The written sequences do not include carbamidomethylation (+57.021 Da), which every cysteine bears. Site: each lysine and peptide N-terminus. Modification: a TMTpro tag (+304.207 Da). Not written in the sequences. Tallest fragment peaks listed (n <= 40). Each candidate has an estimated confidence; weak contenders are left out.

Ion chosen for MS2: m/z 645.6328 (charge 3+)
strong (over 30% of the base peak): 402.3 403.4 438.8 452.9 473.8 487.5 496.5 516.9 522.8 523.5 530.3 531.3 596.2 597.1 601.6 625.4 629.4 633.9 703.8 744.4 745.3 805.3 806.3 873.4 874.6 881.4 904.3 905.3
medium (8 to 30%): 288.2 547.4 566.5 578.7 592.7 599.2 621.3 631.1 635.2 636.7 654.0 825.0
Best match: SMS[+79.9663]DVSAEDVQNLR (tentative); alternatively S[+79.9663]MSDVSAEDVQNLR (tentative)
The fragments leave the site open.
Protein's organism: Mus musculus
Observed mass: 1933.877 Da
Ions assigned, taking the likeliest candidate:
288.2: y2
402.3: y3
530.3: y4
629.4: y5
744.4: y6
873.4: y7
805.3: b4
904.3: b5
596.2: b8^2
654.0: b9^2
703.8: b10^2
547.4: b8-H3PO4^2
745.3: y6 iso1

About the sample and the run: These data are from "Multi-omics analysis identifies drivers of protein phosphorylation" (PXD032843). Species sampled: Mus musculus. Urea lysis, reduction/alkylation, Lys-C/trypsin digestion, TMT16plex (heart, kidney) or TMT11plex (liver) labelling with pooled reference channel, Fe-NTA phosphopeptide enrichment; nanoLC on Orbitrap Eclipse/Lumos, SPS-MS3, FAIMS. Recorded for this sample: strain: Collaborative Cross strains (mixed in multiplex); material: kidney; treatment: fasted 6 hours; extract: Fe-NTA phosphopeptide enrichment; multiplexed samples: male and female mice of 58 Collaborative Cross strains plus pooled reference. Proteolysis: trypsin. The method of fragmentation was CID. Low-resolution MS/MS; allow 0.5 m/z on fragment masses.